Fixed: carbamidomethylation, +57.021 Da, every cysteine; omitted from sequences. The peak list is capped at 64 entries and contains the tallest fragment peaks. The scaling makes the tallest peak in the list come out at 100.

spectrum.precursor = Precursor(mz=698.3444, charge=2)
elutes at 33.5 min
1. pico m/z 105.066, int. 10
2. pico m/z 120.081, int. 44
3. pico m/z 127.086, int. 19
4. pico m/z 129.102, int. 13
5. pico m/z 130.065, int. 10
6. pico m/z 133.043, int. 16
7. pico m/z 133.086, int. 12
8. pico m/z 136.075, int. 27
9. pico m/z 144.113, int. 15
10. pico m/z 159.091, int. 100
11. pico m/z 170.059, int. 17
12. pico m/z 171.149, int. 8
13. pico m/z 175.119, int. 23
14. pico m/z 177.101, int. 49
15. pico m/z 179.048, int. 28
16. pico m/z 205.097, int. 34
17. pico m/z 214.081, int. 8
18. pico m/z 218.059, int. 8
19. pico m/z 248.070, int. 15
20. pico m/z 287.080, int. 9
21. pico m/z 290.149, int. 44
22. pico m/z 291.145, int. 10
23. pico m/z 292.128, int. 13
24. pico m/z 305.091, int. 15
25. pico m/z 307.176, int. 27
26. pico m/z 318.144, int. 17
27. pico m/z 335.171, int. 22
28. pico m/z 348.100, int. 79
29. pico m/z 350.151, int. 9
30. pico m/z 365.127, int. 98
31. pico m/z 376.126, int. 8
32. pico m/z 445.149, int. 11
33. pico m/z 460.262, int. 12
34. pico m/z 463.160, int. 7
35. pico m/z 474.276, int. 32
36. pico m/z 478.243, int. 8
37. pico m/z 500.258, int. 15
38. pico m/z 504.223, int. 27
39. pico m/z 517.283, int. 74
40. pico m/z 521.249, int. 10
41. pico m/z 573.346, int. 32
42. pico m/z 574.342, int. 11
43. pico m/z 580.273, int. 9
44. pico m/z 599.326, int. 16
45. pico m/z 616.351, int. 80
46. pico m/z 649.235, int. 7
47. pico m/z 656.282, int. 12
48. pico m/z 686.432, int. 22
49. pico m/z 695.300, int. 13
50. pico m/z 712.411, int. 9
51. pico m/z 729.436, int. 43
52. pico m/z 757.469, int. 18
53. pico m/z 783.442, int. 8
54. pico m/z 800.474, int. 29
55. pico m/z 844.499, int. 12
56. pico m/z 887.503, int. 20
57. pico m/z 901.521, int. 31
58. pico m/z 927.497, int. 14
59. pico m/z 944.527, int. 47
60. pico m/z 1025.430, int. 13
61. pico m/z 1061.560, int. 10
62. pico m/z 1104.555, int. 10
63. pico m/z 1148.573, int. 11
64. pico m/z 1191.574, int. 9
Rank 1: GFSCGSAIVGGGK(+43.01)R
Assignment confidence: 0.90
Calculated mass: 1394.6725 Da; Backbone bonds with an ion: 10 of 13; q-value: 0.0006; Source protein: Keratin, type II cytoskeletal 4 (KRT4, P19013); Residues: 14-27; Taxon: Homo sapiens; Stretches of unproven order: G1-F2, G11-K13
Fragment matches: 120.081 [imm. F], 133.043 [imm. C(cam)], 175.119 [y1], 177.101 [a2], 205.097 [b2], 287.080 [int SCG-H2O], 292.128 [b3], 305.091 [int SCG], 376.126 [int CGSA], 460.262 [y4], 500.258 [y5-NH3], 517.283 [y5], 599.326 [y6-NH3], 616.351 [y6], 649.235 [b7-H2O], 712.411 [y7-NH3], 729.436 [y7], 783.442 [y8-NH3], 800.474 [y8], 887.503 [y9], 927.497 [y10-NH3], 944.527 [y10], 1104.555 [y11]

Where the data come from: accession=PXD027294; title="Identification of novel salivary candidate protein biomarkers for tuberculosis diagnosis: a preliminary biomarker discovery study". The specimen is from Homo sapiens. The sample: material: saliva. Digest: trypsin. Instrument: Q Exactive; fragmentation: HCD.